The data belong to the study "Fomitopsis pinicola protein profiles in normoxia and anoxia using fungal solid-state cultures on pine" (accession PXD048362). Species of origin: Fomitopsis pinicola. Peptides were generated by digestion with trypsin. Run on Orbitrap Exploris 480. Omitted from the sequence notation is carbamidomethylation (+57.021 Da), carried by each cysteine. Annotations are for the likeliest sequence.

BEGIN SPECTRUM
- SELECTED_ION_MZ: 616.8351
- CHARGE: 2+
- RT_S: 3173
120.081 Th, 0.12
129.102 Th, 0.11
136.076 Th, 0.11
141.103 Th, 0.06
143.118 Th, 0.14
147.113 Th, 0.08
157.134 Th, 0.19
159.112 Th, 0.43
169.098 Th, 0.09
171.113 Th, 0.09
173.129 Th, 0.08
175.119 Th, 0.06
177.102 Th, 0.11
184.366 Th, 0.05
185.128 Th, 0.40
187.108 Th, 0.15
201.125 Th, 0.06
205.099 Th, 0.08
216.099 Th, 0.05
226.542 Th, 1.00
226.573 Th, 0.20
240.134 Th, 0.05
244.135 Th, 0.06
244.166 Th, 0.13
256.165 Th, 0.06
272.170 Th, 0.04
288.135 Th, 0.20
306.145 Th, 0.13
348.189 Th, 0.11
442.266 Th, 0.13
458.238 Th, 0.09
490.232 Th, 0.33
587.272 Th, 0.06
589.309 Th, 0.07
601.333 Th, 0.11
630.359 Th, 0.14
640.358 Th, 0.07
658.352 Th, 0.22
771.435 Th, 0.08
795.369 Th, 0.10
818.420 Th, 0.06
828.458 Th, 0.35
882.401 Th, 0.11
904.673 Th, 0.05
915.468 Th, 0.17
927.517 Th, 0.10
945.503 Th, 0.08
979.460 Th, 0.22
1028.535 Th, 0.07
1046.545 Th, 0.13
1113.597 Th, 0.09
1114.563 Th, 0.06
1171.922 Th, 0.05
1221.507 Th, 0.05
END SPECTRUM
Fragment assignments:
immonium F: 120.081
y1-H2O: 129.102
y1: 147.113
a2: 177.102
y2-NH3: 187.108
b2: 205.099
b3-H2O: 288.135
b3: 306.145
y4: 348.189
y7: 601.333
y8: 658.352
y9: 771.435
y10: 828.458
y11: 927.517
Interpretation: GFTVGIGGPVGSGK, probability 0.99
Modified residues: none | Chemical formula: C55H89N15O17 | Theoretical neutral mass: 1231.6561 Da | Precursor error: -0.4 ppm | Matched intensity: 26% | Bonds covered: 8 of 13 | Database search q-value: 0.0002 | Precursor neutral mass: 1231.656 Da | Stretches of unproven order: G1-F2, G8-V10, G11-G13